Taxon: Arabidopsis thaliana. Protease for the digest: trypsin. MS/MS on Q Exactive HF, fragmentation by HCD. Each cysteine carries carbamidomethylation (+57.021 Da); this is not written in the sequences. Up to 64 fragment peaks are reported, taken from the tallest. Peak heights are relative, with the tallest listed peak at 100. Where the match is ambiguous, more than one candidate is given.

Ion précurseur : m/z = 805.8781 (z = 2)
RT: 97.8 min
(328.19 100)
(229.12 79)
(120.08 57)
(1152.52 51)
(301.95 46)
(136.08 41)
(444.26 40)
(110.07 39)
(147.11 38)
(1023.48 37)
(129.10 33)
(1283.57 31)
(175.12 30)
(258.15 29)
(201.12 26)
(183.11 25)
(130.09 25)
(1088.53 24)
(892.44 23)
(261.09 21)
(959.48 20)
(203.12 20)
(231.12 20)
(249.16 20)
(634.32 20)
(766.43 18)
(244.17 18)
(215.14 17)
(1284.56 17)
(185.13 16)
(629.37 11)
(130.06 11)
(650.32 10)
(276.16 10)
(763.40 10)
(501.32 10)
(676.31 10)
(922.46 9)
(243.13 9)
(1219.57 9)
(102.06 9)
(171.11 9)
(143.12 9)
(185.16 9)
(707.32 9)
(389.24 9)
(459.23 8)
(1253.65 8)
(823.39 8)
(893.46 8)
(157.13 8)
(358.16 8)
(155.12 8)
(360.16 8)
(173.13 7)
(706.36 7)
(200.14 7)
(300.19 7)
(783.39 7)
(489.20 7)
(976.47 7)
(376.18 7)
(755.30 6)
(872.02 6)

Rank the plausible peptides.
LDVMEMEINM[+15.9949]LEK, 99%

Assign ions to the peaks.
102.06: imm. E, 129.10: y1-H2O, 130.09: y1-NH3, 147.11: y1, 201.12: a2, 229.12: b2, 258.15: y2-H2O, 276.16: y2, 300.19: a3, 328.19: b3, 360.16: int. VME, 389.24: y3, 459.23: b4, 650.32: y5, 763.40: y6, 892.44: y7, 959.48: y8-CH4SO, 1023.48: y8, 1088.53: y9-CH4SO, 1152.52: y9, 1219.57: y10-CH4SO, 1283.57: y10

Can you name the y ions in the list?
y1, y2, y3, y5, y6, y7, y8, y9 and y10.

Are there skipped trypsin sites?
None present.

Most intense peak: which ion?
m/z 328.19 is assigned as b3, that is, the first 3 residues (LDV), charge 1+.